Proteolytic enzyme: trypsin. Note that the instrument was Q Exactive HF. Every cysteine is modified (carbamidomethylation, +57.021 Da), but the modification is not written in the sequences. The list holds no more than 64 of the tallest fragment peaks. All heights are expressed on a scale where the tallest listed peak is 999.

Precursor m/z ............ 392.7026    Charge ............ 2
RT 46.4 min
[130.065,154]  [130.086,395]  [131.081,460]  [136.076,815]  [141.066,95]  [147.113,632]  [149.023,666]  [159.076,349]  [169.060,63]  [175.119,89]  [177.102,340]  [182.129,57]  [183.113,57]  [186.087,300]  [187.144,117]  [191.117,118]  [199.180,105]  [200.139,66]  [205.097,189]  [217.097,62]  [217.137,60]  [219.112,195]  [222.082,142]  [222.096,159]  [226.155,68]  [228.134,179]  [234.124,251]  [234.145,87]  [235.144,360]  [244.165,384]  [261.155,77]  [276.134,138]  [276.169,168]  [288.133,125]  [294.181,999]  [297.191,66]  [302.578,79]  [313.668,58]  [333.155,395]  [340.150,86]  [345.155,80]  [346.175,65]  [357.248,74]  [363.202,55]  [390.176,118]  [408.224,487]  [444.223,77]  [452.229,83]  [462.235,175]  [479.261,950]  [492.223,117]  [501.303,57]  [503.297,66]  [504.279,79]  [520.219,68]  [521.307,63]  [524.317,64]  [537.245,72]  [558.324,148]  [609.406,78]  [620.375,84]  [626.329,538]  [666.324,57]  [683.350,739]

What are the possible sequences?
TGFANFK
Confidence: 99%
Close rivals: none

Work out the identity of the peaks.
| m/z | ion |
|---|---|
| 130.09 | y1-NH3+ |
| 131.08 | a2+ |
| 141.07 | b2-H2O+ |
| 147.11 | y1+ |
| 159.08 | b2+ |
| 177.10 | internal GF-CO |
| 186.09 | internal AN |
| 191.12 | internal FA-CO |
| 205.10 | internal GF |
| 219.11 | internal FA |
| 276.13 | internal GFA |
| 276.17 | y2-H2O+ |
| 288.13 | b3-H2O+ |
| 294.18 | y2+ |
| 313.67 | y5++ |
| 333.16 | internal FAN |
| 390.18 | internal GFAN |
| 408.22 | y3+ |
| 462.24 | y4-NH3+ |
| 479.26 | y4+ |
| 626.33 | y5+ |
| 666.32 | y6-NH3+ |
| 683.35 | y6+ |

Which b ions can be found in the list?
b2.